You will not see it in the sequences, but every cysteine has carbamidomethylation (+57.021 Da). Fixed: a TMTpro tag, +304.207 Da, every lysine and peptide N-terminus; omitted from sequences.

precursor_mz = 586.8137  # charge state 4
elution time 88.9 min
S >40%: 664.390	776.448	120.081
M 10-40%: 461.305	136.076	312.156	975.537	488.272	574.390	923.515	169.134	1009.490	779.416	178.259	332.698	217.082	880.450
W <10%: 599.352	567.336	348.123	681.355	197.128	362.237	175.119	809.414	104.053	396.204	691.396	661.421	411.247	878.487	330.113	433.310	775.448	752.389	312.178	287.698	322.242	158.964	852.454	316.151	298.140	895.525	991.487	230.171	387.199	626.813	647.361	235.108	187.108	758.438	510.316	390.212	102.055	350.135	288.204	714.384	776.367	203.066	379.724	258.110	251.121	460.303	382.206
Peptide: GVLSDFMTDVPVDPGVVHR (confident)
Mods: only the fixed ones | Molecular formula: C98[13C]7H167N25[15N]2O31S | Calculated mass: 2343.2218 Da | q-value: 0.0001 | Source protein: Tumor protein D54 (Tpd52l2, Q9CYZ2) | Residues: 16-34 | Species: Mus musculus | Neutral mass: 2343.226 Da | Order not fixed by the main ion series: M7-V10
Interpreted peaks:
Imm-M: 104.053
Imm-F: 120.081
internal VP-28: 169.134
y1: 175.119
internal VP: 197.128
internal SD: 203.066
internal TD: 217.082
internal LSD-18: 298.140
internal DVP: 312.156
y2: 312.178
internal LSD: 316.151
internal MTD-18: 330.113
y6^2: 332.698
internal MTD: 348.123
internal SDF: 350.135
b1: 362.237
y7^2: 390.212
y3: 411.247
a2: 433.310
b2: 461.305
y9^2: 488.272
y4: 510.316
y5: 567.336
b3: 574.390
y6-17: 647.361
b4: 661.421
y6: 664.390
b5-18: 758.438
b5: 776.448
y7: 779.416
y8: 878.487
a6: 895.525
b6: 923.515
y9: 975.537

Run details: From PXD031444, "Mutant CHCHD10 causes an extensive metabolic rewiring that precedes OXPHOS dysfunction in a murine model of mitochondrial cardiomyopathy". Species sampled: Mus musculus. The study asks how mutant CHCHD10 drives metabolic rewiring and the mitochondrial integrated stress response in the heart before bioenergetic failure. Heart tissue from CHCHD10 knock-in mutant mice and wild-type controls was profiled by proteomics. Sample conditions: material: heart. The enzyme used for digestion was trypsin. Spectra were acquired by HCD fragmentation; the instrument was Orbitrap Fusion Lumos.